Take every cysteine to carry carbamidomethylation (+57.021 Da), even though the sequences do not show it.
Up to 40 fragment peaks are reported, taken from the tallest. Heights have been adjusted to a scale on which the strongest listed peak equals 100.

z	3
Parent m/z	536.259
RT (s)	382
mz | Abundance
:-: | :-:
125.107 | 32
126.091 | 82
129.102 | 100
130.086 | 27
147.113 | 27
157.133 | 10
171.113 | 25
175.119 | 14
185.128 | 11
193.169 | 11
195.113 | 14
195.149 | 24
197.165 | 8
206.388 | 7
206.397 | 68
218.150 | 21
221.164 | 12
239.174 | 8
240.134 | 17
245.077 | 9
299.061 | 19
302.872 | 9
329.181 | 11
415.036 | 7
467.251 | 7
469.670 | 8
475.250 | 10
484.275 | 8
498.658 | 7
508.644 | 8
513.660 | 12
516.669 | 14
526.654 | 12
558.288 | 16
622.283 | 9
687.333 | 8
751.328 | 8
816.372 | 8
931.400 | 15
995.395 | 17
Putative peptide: [Acetyl]-KLAEKDEEM[Oxidation]EQAK, 90%
Order not fixed by the main ion series: L2-E4, D6-E7, E10-Q11
Fragment assignments: 147.113 [y1], 218.150 [y2], 475.250 [y4], 622.283 [y5], 751.328 [y6], 995.395 [y8], 171.113 [b1], 484.275 [b4], 129.102 [y1-18], 130.086 [y1-17], 329.181 [y3-17], 558.288 [y5-64], 687.333 [y6-64], 816.372 [y7-64], 931.400 [y8-64], 467.251 [b4-17]

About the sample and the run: organism=Mus musculus. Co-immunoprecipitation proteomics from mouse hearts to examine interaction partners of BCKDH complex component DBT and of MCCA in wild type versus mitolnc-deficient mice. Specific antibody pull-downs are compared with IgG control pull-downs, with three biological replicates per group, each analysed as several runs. Experimental condition: genotype: wild type; treatment: IgG control pull-down. The peptides result from digestion with trypsin. Mass spectrometer Q Exactive, fragmentation HCD.